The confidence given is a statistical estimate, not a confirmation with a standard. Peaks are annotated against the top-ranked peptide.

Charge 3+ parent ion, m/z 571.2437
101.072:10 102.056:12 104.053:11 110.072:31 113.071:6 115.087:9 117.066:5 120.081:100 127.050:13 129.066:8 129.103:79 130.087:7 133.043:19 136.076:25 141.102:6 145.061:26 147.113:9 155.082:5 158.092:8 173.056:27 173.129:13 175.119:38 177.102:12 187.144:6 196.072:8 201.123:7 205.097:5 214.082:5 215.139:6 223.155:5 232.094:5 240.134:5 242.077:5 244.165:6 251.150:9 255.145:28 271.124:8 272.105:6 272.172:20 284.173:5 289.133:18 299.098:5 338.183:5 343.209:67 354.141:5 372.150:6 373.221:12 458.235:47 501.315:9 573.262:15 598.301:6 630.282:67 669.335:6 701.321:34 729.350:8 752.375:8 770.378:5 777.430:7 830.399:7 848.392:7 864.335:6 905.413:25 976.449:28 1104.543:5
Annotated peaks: y1+ = 175.119; y2+ = 272.172; y3+ = 343.209; y4+ = 458.235; y5+ = 573.262; y6+ = 630.282; y7+ = 701.321; y8+ = 848.392; y9+ = 905.413; y10+ = 976.449; y11+ = 1104.543; b2+ = 173.056; b9+ = 864.335; y1-NH3+ = 158.092; y2-NH3+ = 255.145; b3-H2O+ = 242.077; b4-H2O+ = 299.098; a2+ = 145.061; a3+ = 232.094; int. AG-CO = 101.072; int. AG = 129.066; int. GF-CO = 177.102; int. GF = 205.097; int. C[Carbamidomethyl]K = 289.133; M immonium = 104.053; F immonium = 120.081; C(cam) immonium = 133.043
Sequence: N[Deamidated]GSGMC[Carbamidomethyl]KAGFAGDDAPR (0.99)
Monoisotopic mass: 1710.7090 Da; Precursor mass error: +0.2 ppm; Matched intensity: 63%; Bond coverage: 12 of 16; Precursor neutral mass: 1710.709 Da; Residues whose order the peaks leave open: N1-G2, S3-C6

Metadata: Organism(s): Homo sapiens. Sample conditions: material: peripheral blood mononuclear cells; treatment: untreated control; extract: nuclear proteins; method: Q Exactive LC-MS/MS. Which fragmentation method? HCD.